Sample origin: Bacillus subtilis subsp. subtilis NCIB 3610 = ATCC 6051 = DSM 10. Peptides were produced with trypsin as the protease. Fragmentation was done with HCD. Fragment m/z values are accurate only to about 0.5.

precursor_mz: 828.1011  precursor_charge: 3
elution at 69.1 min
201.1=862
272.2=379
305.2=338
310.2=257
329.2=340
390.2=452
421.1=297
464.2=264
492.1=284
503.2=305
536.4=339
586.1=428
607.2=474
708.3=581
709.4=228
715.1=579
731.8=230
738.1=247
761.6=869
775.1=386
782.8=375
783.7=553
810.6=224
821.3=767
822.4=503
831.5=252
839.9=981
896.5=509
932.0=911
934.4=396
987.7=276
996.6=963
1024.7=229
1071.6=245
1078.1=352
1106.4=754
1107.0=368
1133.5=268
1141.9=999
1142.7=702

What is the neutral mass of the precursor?
2481.281 Da, where the mass equals 3 times (m/z − 1.00728).

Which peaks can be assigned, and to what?
1141.9  y21(2+)
839.9  y15(2+)
761.6  y21(3+)
201.1  b2
821.3  y8
1106.4  y20(2+)
708.3  y7
896.5  y16(2+)
822.4  y8 iso1
607.2  y6
586.1  b11(2+)
934.4  y9
775.1  b14(2+)
272.2  b3
782.8  y14(2+)
329.2  b4
536.4  y10(2+)
305.2  y3
492.1  b5
1133.5  b21(2+)
464.2  a5
831.5  b15(2+)
1071.6  y10
731.8  y20-18(3+)
709.4  y7 iso1

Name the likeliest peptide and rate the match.
#1 SLAGYEAILHDIQHLLTGNMSAK, probability 99%

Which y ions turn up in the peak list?
y3, y6, y7, y8, y9, y10, y14, y15, y16, y20 and y21.

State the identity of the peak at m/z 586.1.
That's b11(2+) at m/z 586.1, in other words the first 11 residues (SLAGYEAILHD), charge 2+.